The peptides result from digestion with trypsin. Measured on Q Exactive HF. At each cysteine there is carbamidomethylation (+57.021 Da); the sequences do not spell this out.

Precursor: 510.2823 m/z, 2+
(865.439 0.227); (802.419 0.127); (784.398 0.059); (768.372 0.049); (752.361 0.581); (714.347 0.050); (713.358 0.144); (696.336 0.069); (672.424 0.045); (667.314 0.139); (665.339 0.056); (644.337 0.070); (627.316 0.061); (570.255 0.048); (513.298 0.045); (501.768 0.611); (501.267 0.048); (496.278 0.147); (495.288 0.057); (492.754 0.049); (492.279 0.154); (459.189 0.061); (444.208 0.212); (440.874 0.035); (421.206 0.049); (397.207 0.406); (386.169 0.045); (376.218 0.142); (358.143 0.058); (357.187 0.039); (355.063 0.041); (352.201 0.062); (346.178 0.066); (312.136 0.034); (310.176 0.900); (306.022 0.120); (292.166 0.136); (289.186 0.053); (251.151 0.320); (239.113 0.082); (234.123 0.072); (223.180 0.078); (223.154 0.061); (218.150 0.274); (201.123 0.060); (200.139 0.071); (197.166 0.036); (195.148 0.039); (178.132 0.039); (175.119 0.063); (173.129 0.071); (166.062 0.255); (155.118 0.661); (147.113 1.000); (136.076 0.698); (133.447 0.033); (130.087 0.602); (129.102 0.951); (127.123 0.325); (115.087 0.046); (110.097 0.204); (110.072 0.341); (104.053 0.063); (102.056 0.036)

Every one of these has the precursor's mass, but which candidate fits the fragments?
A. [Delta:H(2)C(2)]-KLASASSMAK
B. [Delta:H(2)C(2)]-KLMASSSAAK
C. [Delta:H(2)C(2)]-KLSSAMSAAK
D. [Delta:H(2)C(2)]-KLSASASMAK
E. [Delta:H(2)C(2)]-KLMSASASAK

C; [Delta:H(2)C(2)]-KLSSAMSAAK.

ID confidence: 90%
Peak assignments: y1 at 147.113; y2 at 218.150; y3 at 289.186; y4 at 376.218; y7 at 665.339; y8 at 752.361; y9 at 865.439; b1 at 155.118; b5 at 513.298; b6 at 644.337; b8 at 802.419; y1-H2O at 129.102; y1-NH3 at 130.087; y2-H2O at 200.139; y2-NH3 at 201.123; b5-H2O at 495.288; b5-NH3 at 496.278; b6-NH3 at 627.316; b7-H2O at 713.358; b7-NH3 at 714.347; b7-H2O++ at 357.187; b8-H2O at 784.398; a1 at 127.123; p-H2O++ at 501.267; p-NH3++ at 501.768; immonium M at 104.053